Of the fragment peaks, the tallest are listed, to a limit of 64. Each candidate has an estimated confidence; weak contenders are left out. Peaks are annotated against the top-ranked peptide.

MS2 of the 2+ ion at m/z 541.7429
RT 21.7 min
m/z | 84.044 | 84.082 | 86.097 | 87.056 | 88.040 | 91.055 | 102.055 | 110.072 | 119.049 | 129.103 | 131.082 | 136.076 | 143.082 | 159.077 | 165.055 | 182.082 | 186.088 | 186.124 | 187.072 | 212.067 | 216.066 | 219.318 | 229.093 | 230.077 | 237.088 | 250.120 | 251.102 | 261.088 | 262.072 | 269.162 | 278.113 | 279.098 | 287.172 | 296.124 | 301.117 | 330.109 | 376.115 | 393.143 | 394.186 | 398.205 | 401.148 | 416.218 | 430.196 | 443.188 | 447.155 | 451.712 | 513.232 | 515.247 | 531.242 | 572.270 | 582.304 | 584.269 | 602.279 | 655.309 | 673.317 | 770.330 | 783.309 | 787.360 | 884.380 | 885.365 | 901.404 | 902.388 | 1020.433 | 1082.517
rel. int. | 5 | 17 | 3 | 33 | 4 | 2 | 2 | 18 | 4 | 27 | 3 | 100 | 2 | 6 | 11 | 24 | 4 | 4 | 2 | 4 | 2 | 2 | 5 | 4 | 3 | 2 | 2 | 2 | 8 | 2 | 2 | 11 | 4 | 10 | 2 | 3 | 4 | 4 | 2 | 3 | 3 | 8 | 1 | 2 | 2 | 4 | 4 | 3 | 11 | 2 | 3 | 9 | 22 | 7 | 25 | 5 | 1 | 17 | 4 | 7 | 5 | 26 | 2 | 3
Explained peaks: [(84.04, "E-H2O immonium"), (84.08, "K-NH3 immonium"), (87.06, "N immonium"), (88.04, "D immonium"), (102.06, "E immonium"), (131.08, "a(2)"), (136.08, "Y immonium"), (143.08, "int(AA)"), (159.08, "b(2)"), (182.08, "y(1)"), (186.09, "int(AN)"), (186.12, "int(GK)"), (187.07, "int(DA)"), (229.09, "int(NN)"), (269.16, "b(3)-H2O"), (278.11, "y(2)-H2O"), (279.10, "y(2)-NH3"), (287.17, "b(3)"), (296.12, "y(2)"), (393.14, "y(3)-NH3"), (394.19, "b(8)++"), (398.21, "b(4)-H2O"), (416.22, "b(4)"), (430.20, "int(GKED)"), (513.23, "b(5)-H2O"), (531.24, "b(5)"), (584.27, "b(6)-H2O"), (602.28, "b(6)"), (655.31, "b(7)-H2O"), (673.32, "b(7)"), (770.33, "b(8)-NH3"), (787.36, "b(8)"), (884.38, "b(9)-NH3"), (901.40, "b(9)")]
Proposed sequence: TGKEDAANNY (high)
Chemical formula: C44H67N13O19
Precursor mass error: +3.4 ppm
Share of listed intensity explained: 69%
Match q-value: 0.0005

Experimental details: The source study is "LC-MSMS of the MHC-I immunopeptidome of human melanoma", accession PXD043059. Derived from Homo sapiens. Recorded for this sample: extract: MHC class I immunoprecipitated peptides. Protease digestion: not performed. Mass spectrometer: orbitrap.